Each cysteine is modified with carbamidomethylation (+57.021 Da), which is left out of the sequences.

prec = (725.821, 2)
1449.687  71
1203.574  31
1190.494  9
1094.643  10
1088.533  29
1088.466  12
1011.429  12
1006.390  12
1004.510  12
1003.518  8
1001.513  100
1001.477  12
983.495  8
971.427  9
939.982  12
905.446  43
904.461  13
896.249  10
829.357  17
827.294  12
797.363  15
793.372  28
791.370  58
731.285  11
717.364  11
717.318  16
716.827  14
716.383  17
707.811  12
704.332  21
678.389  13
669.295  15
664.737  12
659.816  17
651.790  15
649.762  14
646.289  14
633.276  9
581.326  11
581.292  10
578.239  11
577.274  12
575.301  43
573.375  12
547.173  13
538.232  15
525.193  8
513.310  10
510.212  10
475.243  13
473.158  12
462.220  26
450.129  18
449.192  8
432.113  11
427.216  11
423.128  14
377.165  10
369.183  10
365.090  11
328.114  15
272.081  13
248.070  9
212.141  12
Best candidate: SCDSPLSELGEEK
Reliability: firm, 99%
Matched intensity: 39%
Protein: A-kinase anchor protein 3 (Akap3, O88987)
Location: 698-710
Observed mass: 1449.627 Da
Matched peaks:
248.070 b2+
427.216 int. PLSE
432.113 b4-H2O+
450.129 b4+
462.220 y4+
547.173 b5+
575.301 y5+
704.332 y6+
716.827 parent-H2O++
717.318 parent-NH3++
791.370 y7+
904.461 y8+
971.427 b9-H2O+
983.495 y9-H2O+
1001.513 y9+
1088.533 y10+
1203.574 y11+

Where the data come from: Taxon: Mus musculus. Peptides were produced with trypsin as the protease.